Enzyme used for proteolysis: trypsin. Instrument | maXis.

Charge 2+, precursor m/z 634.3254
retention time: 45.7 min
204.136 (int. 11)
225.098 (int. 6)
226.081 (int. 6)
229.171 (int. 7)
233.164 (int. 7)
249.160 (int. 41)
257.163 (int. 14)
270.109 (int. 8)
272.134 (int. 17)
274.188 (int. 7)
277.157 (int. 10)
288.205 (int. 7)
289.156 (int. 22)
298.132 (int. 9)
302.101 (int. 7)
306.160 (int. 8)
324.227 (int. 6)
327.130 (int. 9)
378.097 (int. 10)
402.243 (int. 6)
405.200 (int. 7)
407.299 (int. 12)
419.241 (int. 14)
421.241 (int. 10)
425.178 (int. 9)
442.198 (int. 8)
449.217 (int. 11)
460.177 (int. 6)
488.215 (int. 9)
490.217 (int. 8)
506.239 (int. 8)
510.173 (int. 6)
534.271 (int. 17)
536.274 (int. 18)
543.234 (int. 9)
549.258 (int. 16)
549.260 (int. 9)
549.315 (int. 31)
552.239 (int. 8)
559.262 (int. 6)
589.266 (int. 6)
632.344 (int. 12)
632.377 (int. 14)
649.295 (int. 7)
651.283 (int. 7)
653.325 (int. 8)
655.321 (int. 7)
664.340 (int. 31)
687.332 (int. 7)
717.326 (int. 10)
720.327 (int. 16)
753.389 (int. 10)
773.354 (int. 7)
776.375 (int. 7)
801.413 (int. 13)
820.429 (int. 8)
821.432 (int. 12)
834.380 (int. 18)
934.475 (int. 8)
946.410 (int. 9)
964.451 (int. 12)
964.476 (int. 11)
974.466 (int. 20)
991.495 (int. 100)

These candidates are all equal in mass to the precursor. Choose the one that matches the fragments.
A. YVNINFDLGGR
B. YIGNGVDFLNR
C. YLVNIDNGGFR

YIGNGVDFLNR, option B. Compare the matched b and y ions: 3 for A, 8 for B and 2 for C.

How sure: 99%
Peak identities:
mz,ion
249.16,a2
272.13,y2-NH3
277.16,b2
289.16,y2
402.24,y3
488.22,b5-NH3
549.32,y4
664.34,y5
820.43,y7
934.48,y8
974.47,y9-NH3
991.50,y9